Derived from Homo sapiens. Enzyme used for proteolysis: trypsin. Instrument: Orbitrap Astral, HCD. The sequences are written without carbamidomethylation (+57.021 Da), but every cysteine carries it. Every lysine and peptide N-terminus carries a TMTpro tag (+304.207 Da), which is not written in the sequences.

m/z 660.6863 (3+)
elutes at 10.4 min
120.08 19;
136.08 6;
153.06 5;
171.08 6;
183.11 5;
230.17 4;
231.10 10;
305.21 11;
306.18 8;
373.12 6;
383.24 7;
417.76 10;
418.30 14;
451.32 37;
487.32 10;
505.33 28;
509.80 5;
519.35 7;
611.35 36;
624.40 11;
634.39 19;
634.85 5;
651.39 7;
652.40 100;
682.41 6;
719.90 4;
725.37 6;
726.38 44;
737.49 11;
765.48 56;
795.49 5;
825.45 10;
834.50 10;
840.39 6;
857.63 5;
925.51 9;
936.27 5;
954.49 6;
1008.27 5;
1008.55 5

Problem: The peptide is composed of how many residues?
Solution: 11 amino acid residues.

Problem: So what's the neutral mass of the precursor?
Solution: Mass (neutral) 1979.037 Da, computed as (m/z − 1.00728) × 3.

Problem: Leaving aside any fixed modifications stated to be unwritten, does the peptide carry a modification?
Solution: Nope.

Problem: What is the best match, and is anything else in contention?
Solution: LSFICTEVDCK
Confidence: secure
Other possibilities: none

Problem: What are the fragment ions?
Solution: {"120.08": "Imm-F", "231.10": "TE internal", "305.21": "cleaved tag", "306.18": "y2^2+", "418.30": "b1", "451.32": "y1", "487.32": "b2-H2O", "505.33": "b2", "611.35": "y2", "624.40": "a3", "634.39": "b3-H2O", "652.40": "b3", "726.38": "y3", "737.49": "a4", "765.48": "b4", "825.45": "y4", "925.51": "b5", "954.49": "y5", "1008.55": "b6-H2O"}

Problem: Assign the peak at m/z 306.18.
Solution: At m/z 306.18: y2^2+, corresponding to the last 2 residues (CK), charge 2+.

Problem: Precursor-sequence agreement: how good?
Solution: The calculated m/z equals 660.6857; accordingly, the error equals +0.9 ppm.